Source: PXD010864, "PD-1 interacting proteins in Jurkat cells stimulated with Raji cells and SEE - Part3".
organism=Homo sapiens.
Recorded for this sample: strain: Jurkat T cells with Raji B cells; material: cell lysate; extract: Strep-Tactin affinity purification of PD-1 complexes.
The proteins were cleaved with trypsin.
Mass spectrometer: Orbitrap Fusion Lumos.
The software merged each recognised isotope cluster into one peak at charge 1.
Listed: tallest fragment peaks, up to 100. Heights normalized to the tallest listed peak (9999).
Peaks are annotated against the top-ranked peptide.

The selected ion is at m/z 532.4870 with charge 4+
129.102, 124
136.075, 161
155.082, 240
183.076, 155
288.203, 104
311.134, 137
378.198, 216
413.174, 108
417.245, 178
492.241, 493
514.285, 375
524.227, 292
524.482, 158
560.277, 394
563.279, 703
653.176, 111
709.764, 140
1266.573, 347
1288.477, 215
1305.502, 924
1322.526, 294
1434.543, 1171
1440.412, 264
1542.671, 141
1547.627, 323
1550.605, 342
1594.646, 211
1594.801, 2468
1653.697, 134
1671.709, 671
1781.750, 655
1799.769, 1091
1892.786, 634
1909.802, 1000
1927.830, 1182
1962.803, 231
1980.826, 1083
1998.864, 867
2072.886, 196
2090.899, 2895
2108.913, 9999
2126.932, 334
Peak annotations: y4 at 378.198, y5 at 492.241, y6 at 563.279, y14 at 1542.671, y15 at 1671.709, y16 at 1799.769, y17 at 1927.830, y18 at 1998.864, b11 at 1322.526, b18 at 1980.826, y1-H2O at 129.102, y15-H2O at 1653.697, y16-H2O at 1781.750, y17-H2O at 1909.802, b2-NH3 at 183.076, b3-NH3 at 311.134, b11-NH3 at 1305.502, b12-NH3 at 1434.543, b13-NH3 at 1547.627, b18-H2O at 1962.803, precursor at 2126.932
Sequence: QAQQERDELADEIANSSGK + a calcium ion in place of two protons (+37.947 Da) (site open) (prob. 90%)
Taxon: Homo sapiens